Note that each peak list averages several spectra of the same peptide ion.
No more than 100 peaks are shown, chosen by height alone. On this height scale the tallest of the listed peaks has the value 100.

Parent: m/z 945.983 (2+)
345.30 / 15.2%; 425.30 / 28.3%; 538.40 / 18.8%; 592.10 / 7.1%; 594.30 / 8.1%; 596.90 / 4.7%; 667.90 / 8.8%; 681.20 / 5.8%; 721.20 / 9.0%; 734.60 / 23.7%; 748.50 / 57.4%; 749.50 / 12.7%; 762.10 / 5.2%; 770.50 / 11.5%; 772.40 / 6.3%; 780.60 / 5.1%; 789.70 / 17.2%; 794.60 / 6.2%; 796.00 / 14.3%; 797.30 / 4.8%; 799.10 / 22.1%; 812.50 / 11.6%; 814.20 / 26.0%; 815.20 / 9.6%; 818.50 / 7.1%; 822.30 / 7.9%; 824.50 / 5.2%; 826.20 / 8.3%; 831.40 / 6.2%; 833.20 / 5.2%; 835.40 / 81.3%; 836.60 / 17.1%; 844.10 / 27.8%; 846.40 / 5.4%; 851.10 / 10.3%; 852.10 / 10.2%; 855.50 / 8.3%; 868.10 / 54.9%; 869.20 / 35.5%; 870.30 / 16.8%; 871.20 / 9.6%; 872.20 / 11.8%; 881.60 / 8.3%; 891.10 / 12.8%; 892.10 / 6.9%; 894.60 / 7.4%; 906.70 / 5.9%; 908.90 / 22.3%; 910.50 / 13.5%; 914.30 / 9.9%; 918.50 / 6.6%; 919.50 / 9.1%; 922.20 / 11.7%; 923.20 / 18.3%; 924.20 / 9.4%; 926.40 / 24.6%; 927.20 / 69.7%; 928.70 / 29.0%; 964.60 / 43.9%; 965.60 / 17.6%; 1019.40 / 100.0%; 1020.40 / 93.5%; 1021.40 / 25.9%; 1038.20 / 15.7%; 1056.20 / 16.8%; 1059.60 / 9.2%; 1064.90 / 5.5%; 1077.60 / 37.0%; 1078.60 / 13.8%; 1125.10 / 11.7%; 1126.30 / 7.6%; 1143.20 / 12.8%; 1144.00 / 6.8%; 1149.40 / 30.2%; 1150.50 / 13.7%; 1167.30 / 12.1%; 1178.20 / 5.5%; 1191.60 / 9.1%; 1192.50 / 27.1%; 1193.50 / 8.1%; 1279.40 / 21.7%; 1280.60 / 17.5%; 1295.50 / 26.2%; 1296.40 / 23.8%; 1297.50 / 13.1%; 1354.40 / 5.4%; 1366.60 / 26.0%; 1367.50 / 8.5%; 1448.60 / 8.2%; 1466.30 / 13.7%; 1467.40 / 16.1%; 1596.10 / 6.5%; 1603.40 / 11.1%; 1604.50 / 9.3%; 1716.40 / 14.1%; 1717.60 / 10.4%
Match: FFETSSDIESPIIHLR [99%]
Modifications: none | Elemental formula: C86H131N21O27 | Theoretical neutral mass: 1889.9523 Da | Explained intensity: 40% | Protein match: Serine palmitoyltransferase 1 (lcb1, O59682) | Position in protein: 410-425 | Species: Schizosaccharomyces pombe
Interpreted peaks: y(3) (425.30), y(4) (538.40), b(5)-H2O (594.30), y(10)++ (596.90), b(6)-H2O (681.20), y(13)++ (734.60), y(6) (748.50), y(6) isotope (749.50), y(14)++ (799.10), b(7) (814.20), b(7) isotope (815.20), y(7)-NH3 (818.50), y(7) (835.40), y(7) isotope (836.60), b(8) (927.20), y(8) (964.60), y(8) isotope (965.60), b(9)-H2O (1038.20), b(9) (1056.20), y(9)-H2O (1059.60), y(9) (1077.60), y(9) isotope (1078.60), b(10) (1143.20), b(10) isotope (1144.00), y(10) (1192.50), y(10) isotope (1193.50), y(11) (1279.40), y(11) isotope (1280.60), y(12) (1366.60), y(12) isotope (1367.50), b(13)-H2O (1448.60)

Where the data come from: Organism(s): Schizosaccharomyces pombe. Fragmentation was done with CID. Fragment masses are of low resolution, good to about 0.5 m/z.